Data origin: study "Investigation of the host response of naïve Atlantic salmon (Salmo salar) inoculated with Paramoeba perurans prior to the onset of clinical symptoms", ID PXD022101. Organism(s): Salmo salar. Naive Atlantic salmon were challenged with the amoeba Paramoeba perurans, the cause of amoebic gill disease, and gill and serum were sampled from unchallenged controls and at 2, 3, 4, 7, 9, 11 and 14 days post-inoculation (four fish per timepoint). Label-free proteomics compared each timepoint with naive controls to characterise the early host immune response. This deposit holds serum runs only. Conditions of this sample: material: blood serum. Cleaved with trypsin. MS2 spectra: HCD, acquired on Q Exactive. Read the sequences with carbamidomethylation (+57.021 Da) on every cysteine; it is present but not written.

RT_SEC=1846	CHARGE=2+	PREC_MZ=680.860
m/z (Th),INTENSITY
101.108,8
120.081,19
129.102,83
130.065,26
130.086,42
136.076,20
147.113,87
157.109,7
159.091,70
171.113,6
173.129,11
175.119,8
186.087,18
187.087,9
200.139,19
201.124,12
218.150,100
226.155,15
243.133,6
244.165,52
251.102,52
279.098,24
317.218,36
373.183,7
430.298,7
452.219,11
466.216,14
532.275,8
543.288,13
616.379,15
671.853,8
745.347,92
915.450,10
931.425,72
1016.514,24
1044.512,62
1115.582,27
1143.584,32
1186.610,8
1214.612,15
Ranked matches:
1. RSEAVSDWLVAK | 90%
Chemical formula: C60H97N17O19
Cleavages seen: 7 of 11
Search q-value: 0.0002
Taxon: Salmo salar
Observed mass: 1359.705 Da
Order taken from the database: R1-E3, A4-V5, S6-D7
Peak labels: 218.15 (y2), 745.35 (b7), 147.11 (y1), 129.10 (y1-H2O), 931.43 (b8), 159.09 (W immonium), 1044.51 (b9), 130.09 (y1-NH3), 317.22 (y3), 1143.58 (b10), 1115.58 (a10), 1016.51 (a9), 200.14 (y2-H2O), 616.38 (y5), 1214.61 (b11), 466.22 (b8²⁺), 543.29 (b5), 201.12 (y2-NH3), 101.11 (K immonium), 1186.61 (y11-H2O), 671.85 (precursor-H2O²⁺), 373.18 (b3), 430.30 (y4), 171.11 (AV internal)